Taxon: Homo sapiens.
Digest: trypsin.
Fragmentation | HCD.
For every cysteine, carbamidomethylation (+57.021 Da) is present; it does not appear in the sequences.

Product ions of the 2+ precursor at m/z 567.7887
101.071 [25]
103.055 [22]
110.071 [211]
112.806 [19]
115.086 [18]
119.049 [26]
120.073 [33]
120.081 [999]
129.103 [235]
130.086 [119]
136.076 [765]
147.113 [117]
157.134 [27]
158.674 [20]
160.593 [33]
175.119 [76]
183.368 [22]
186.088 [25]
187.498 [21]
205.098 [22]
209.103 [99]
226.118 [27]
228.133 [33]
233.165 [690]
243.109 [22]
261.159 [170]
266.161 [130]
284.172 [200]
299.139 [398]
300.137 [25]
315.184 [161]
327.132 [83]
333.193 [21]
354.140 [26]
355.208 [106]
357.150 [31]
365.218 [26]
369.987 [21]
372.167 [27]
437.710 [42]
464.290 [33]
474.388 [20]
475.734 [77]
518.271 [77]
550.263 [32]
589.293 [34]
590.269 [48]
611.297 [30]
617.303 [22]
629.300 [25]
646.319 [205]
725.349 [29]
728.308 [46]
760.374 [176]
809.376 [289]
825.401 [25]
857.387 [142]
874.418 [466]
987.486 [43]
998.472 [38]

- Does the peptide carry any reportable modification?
  None to report.

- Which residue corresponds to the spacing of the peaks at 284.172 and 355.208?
  Observed 71.036, residue mass 71.037, matched to alanine (A).

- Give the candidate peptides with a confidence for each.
  FLNNQYAHK
Confidence: 99%

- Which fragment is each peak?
  Imm-Q	101.071
Imm-H	110.071
Imm-F	120.081
y1-H2O	129.103
y1-NH3	130.086
Imm-Y	136.076
y1	147.113
int(AH)	209.103
int(LN)	228.133
a2	233.165
int(NQ)	243.109
b2	261.159
y2-H2O	266.161
y2	284.172
y3	355.208
int(NNQ)	357.150
int(YAH)	372.167
y7++	437.710
y4	518.271
b5	617.303
y5-NH3	629.300
y6	760.374
y7-NH3	857.387
y7	874.418

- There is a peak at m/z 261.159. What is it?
  The peak at m/z 261.159 is assigned to b2, which represents the first 2 residues (FL), charge 1+.